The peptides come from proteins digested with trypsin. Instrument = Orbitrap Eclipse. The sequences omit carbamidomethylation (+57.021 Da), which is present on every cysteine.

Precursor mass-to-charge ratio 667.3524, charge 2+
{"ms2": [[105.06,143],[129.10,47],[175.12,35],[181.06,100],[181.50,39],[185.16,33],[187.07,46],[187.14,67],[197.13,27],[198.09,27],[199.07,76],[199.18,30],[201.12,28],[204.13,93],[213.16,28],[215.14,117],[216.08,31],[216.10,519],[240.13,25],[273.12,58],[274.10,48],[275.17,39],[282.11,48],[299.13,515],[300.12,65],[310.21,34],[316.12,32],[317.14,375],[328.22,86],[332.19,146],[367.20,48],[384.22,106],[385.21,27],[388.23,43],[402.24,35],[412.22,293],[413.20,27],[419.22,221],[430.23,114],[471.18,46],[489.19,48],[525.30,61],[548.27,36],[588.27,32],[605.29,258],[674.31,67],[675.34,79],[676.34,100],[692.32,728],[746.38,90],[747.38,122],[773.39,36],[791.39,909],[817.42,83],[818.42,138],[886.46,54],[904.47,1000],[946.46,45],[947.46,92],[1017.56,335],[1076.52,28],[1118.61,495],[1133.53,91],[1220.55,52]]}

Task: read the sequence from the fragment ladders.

The precursor sits at m/z 667.3524 with charge 2+, so the neutral mass is 1332.690 Da.

y ions read from the C-terminal end; the starting point is water plus a proton (19.018):
y2 204.13: +185.11 = possibly G + K
y3 275.17: +71.04 = A
y4 332.19: +57.02 = G
y5 419.22: +87.03 = S
y6 548.27: +129.05 = E
y7 605.29: +57.02 = G
y8 692.32: +87.03 = S
y9 791.39: +99.07 = V
y10 904.47: +113.08 = L/I
y11 1017.56: +113.09 = L/I
y12 1118.61: +101.05 = T
Intact peptide (MH+) less the final y ion: 215.09 = possibly N + T, or Q + S

b series, reading in from the N-terminus, initial value a proton (1.007):
b2 216.10: +215.09 = possibly N + T, or Q + S
b3 317.14: +101.04 = T
b4 430.23: +113.09 = L/I

Putting the steps together: [gap 215.09]TLLVSGESGA[gap 185.11]. This is not a full sequence. L = Leu or Ile.

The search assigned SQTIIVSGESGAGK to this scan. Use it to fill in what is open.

SQ weighs 215.091, for the gap of 215.09.
GK weighs 185.116, for the gap of 185.11.
Total: 1332.689 Da calculated, 1332.690 Da from the precursor.

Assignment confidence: 0.99
Marked peaks:
129.10: y1-H2O
185.16: int(IV-CO)
187.07: int(GE)
187.14: int(TI-CO)
197.13: int(TI-H2O)
198.09: b2-H2O
199.07: b2-NH3
204.13: y2
213.16: int(IV)
215.14: int(TI)
216.10: b2
273.12: int(SGAG)
274.10: int(SGE)
275.17: y3
299.13: b3-H2O
300.12: b3-NH3
310.21: int(TII-H2O)
317.14: b3
328.22: int(TII)
332.19: y4
402.24: a4
412.22: b4-H2O
413.20: b4-NH3
419.22: y5
430.23: b4
525.30: b5-H2O
548.27: y6
605.29: y7
674.31: y8-H2O
692.32: y8
791.39: y9
886.46: y10-H2O
904.47: y10
1017.56: y11
1118.61: y12
Likely interfering peptide: LSGEEAASAEAAAR (2+, m/z 666.82): y1 175.12, b2 201.12, y4 388.23, y7 675.34, y8 746.38, y9 817.42, y10 946.46